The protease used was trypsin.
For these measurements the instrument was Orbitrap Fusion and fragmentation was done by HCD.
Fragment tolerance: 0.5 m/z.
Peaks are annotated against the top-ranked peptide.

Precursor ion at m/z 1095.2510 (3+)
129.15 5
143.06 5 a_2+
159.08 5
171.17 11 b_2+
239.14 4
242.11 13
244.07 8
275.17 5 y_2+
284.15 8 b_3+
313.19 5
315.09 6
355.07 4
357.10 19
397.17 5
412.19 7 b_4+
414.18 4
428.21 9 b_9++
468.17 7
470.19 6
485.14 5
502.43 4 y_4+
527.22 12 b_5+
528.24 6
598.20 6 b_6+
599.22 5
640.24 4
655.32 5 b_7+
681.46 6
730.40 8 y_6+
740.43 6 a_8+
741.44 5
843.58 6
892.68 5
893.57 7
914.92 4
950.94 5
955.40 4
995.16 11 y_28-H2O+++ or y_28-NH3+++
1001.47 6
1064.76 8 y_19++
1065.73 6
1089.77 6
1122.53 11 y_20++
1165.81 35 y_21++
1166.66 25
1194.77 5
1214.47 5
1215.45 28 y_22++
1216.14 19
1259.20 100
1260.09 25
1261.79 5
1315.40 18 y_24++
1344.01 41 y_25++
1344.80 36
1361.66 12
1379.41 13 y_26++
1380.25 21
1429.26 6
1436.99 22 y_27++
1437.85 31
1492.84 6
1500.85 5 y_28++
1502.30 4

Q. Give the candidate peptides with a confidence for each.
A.
  VALQDAGLSVSDIDDVILVGGQTRMPMVQKK, 0.99

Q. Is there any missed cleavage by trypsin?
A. Missed after R24 and K30; count 2.

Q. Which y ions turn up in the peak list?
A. y2, y4, y6, y19, y20, y21, y22, y24, y25, y26, y27 and y28.